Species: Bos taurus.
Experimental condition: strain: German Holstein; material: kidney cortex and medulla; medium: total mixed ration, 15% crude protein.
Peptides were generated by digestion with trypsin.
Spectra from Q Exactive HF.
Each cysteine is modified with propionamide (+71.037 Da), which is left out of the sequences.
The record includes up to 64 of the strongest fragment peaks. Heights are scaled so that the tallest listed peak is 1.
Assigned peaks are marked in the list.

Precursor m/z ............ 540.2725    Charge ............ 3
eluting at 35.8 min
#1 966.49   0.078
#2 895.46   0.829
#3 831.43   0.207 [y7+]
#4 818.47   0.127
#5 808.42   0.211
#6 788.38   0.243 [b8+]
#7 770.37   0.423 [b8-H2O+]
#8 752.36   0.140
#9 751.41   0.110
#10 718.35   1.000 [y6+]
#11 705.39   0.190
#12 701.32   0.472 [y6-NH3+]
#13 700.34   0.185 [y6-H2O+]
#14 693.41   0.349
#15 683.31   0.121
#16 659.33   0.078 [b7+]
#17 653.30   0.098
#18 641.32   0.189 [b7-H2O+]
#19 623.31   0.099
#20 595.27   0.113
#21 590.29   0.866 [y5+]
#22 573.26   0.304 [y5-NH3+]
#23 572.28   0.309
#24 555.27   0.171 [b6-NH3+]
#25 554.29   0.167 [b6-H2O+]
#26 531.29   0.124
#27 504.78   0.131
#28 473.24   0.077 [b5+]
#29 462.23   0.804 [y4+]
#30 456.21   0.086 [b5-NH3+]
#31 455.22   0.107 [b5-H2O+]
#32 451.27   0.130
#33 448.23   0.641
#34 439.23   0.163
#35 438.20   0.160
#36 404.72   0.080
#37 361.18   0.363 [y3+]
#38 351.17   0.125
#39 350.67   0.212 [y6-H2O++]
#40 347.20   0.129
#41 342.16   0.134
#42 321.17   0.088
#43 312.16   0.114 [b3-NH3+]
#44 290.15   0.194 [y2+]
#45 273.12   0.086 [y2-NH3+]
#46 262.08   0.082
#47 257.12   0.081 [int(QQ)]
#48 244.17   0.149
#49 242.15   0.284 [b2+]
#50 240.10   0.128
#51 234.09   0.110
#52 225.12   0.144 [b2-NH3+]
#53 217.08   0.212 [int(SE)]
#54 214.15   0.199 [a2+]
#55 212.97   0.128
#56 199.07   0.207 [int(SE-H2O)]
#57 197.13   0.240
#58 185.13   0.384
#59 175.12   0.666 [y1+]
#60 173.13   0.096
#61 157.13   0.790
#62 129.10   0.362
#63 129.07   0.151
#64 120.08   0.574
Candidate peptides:
1. QLSSGVSEIQQTADR	99%
Precursor error: -0.1 ppm; Intensity explained: 51%; Bonds covered: 10 of 14; From protein: Heat shock protein beta-1 (HSPB1, Q3T149); Location: 76-90